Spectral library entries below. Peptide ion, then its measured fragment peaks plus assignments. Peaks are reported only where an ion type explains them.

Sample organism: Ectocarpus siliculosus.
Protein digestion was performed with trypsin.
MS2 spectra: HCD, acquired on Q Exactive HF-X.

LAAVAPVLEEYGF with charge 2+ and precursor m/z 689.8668
102.055 196 imm. E
120.081 978 imm. F
136.076 999 imm. Y
157.133 150 a2
166.086 655 y1
185.128 357 b2
223.108 715 y2
242.149 156 int AAV
256.166 421 b3
310.213 156 int PVL
313.187 191 int AAVA
327.238 130 a4
355.234 155 b4
372.174 155 int LEE
381.252 123 int APVL
386.169 202 y3
426.270 134 b5
439.253 195 int PVLE
568.295 248 int PVLEE
622.388 101 b7
Match confidence: 0.99

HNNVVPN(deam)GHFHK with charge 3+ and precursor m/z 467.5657
110.072 424 imm. H
120.081 67 imm. F
129.103 399 y1-H2O
130.087 119 y1-NH3
147.113 250 y1
171.149 643 int VV-CO
199.144 213 int VV
229.094 72 int NN
233.114 75 b4(2+)
252.109 192 b2
266.162 72 y2-H2O
284.172 99 y2
328.162 105 int NNV
348.141 183 b3-H2O
366.152 716 b3
419.203 177 y7(2+)
431.241 78 y3
437.226 250 a4
465.221 999 b4
554.236 122 int PN(deam)GHF
564.289 167 b5
625.320 145 y5
691.292 112 int PN(deam)GHFH
740.348 178 y6
837.400 465 y7
Match confidence: 0.99